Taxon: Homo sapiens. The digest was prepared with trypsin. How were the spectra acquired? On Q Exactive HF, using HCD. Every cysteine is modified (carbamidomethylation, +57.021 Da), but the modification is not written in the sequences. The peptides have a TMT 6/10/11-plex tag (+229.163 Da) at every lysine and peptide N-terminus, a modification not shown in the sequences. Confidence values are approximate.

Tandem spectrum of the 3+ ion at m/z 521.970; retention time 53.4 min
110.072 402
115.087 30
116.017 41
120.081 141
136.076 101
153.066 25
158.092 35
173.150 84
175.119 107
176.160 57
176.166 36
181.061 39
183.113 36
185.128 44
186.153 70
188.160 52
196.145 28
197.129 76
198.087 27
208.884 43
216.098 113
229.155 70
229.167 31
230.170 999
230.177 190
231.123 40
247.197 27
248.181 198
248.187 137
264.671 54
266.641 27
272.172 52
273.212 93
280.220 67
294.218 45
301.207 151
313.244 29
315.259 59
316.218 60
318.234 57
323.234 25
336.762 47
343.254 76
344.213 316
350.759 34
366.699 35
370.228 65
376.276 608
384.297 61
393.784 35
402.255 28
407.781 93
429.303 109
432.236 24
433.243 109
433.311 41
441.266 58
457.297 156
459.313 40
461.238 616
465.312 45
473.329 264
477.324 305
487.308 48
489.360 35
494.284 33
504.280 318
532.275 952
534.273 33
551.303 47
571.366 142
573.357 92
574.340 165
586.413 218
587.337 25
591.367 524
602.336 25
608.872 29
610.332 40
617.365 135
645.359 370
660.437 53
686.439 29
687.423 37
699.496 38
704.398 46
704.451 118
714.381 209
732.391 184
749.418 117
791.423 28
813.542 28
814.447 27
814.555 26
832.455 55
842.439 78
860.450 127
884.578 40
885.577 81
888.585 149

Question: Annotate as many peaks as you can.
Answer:
m/z 185.13: int. AL
m/z 198.09: int. SQ-H2O
m/z 216.10: int. SQ
m/z 230.17: intact tag
m/z 273.21: a1
m/z 301.21: b1
m/z 344.21: y4-NH3^2
m/z 376.28: y1
m/z 433.24: a2
m/z 459.31: y2-H2O
m/z 461.24: b2
m/z 477.32: y2
m/z 504.28: a3
m/z 532.28: b3
m/z 573.36: y3-H2O
m/z 574.34: y3-NH3
m/z 591.37: y3
m/z 617.37: a4
m/z 645.36: b4
m/z 686.44: y4-H2O
m/z 687.42: y4-NH3
m/z 704.40: a5
m/z 704.45: y4
m/z 714.38: b5-H2O
m/z 732.39: b5
m/z 832.46: a6
m/z 842.44: b6-H2O
m/z 860.45: b6

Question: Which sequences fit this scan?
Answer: ACALSQINTK
How sure: 0.99

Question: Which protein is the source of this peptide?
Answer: Quinone oxidoreductase-like protein 1 (CRYZL1, O95825), residues 39 to 48.

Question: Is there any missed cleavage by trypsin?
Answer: The peptide contains none.

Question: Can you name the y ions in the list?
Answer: y1, y2, y3 and y4.

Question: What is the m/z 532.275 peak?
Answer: The ion at m/z 532.275 is b3, corresponding to the first 3 residues (ACA), charge 1+.